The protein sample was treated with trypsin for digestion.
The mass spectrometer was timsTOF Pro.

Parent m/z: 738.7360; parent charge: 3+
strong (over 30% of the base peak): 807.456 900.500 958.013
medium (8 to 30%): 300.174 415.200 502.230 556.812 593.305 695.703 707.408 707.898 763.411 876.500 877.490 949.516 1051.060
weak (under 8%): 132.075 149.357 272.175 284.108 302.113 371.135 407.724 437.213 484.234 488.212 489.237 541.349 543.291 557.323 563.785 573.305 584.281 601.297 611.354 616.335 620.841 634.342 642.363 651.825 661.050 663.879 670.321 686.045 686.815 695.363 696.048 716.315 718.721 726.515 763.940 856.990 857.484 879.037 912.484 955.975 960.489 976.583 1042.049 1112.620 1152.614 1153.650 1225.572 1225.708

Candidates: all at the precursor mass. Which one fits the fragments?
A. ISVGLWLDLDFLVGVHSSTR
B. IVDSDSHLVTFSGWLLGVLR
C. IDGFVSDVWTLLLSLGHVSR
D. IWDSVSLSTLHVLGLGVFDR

D
The matched b and y ions number 3 for A, 2 for B, 1 for C and 19 for D.

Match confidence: 0.99
Peaks accounted for: 437.21 y3 +FDR | 593.31 y5 +GV | 763.41 y7 +GL | 876.50 y8 +L | 1112.62 y10 +HV | 556.81 y10²⁺ | 1225.71 y11 +L | 663.88 y12²⁺ +T | 707.41 y13²⁺ +S | 763.94 y14²⁺ +L | 807.46 y15²⁺ +S | 856.99 y16²⁺ +V | 900.50 y17²⁺ +S | 958.01 y18²⁺ +D | 1051.06 y19²⁺ +W | 300.17 b2 +IW | 415.20 b3 +D | 502.23 b4 +S | 601.30 b5 +V | 949.52 y18-NH3²⁺ | 1042.05 y19-H2O²⁺ | 670.32 b6-H2O | 272.18 a2 | 573.31 a5 | 302.11 int WD | 488.21 int WDSV | 857.48 y16²⁺+i